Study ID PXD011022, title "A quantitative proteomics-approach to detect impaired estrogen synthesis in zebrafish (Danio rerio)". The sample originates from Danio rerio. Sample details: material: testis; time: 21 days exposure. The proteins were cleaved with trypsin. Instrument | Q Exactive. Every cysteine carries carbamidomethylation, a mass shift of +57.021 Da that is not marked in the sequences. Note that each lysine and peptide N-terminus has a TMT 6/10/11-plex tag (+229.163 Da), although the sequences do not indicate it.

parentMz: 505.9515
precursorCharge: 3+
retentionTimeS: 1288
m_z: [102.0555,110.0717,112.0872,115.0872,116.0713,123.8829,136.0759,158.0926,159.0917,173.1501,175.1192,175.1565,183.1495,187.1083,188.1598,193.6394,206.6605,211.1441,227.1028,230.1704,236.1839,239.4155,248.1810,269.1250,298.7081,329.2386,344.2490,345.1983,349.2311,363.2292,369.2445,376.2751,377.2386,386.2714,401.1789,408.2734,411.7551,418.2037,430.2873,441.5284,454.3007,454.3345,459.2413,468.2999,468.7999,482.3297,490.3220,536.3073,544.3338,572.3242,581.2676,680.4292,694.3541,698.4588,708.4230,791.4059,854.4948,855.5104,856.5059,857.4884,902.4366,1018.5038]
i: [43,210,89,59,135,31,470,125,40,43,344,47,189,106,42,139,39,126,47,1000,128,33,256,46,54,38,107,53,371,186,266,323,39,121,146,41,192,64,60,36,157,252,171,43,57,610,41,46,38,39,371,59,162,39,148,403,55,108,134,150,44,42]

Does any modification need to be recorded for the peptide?
Nope.

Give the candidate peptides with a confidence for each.
RLPEPLYNER, very high

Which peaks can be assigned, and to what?
230.1704 intact tag, 482.3297 b2-NH3, 136.0759 immonium Y, 791.4059 y6, 581.2676 y4, 175.1192 y1, 411.7551 b5++, 183.1495 LP-CO internal, 363.2292 b4++, 694.3541 y5, 708.4230 b4-NH3, 401.1789 y3-NH3, 193.6394 b1++, 211.1441 LP internal, 158.0926 y1-NH3, 386.2714 b1, 112.0872 immonium R-NH3, 418.2037 y3, 298.7081 b3++, 227.1028 PE internal, 902.4366 y7-H2O, 102.0555 immonium E, 468.2999 b6++

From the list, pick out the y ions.
y1, y3, y4, y5 and y6.

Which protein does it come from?
Cytochrome b-c1 complex subunit 7 (uqcrb, Q4VBV1), residues 50 to 59.